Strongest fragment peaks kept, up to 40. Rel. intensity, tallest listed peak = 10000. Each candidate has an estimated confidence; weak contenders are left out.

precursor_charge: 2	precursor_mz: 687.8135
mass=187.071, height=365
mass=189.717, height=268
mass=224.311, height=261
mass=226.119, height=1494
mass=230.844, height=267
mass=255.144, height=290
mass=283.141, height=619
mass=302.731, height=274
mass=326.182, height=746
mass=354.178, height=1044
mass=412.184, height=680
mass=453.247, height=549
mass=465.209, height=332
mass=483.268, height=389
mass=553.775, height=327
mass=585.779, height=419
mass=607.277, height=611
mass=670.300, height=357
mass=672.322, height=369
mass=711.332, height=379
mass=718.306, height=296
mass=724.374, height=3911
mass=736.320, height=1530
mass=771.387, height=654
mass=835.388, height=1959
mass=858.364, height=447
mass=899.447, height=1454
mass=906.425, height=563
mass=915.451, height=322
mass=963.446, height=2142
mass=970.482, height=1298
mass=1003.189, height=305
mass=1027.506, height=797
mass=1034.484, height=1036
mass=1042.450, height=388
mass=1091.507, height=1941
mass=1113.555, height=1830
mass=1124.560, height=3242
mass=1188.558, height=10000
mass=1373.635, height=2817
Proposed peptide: GEPGAGAVEEM[+15.9949]PSK
Posterior probability: 99%
Could also be: n/a
Elemental formula: C56H91N15O23S
Theoretical neutral mass: 1373.6133 Da
Share of listed intensity explained: 70%
Bond coverage: 8 of 13
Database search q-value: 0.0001
Organism: Saccharomyces cerevisiae
Fragment matches: 187.071 (b2); 226.119 (int(PGA)); 283.141 (int(PGAG)); 354.178 (int(PGAGA)); 412.184 (b5); 453.247 (int(PGAGAV)); 585.779 (y12-18^2); 607.277 (y5); 672.322 (y6-64); 718.306 (y6-18); 736.320 (y6); 771.387 (y7-64); 835.388 (y7); 899.447 (y9-64); 906.425 (y8); 963.446 (y9); 970.482 (y10-64); 1027.506 (y11-64); 1034.484 (y10); 1091.507 (y11); 1124.560 (y12-64); 1188.558 (y12)

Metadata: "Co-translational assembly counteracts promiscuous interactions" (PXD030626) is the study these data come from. Organism: Saccharomyces cerevisiae. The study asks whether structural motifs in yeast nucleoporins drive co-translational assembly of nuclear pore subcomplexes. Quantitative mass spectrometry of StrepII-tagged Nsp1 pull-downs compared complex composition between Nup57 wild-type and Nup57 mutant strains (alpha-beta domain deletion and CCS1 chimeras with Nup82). Sample details: material: affinity pull-down eluate. Proteolytic enzyme: trypsin. Measured on Orbitrap Fusion Lumos. These are deconvoluted peaks, so an ion of higher charge, the precursor included, can appear at its 1+ m/z.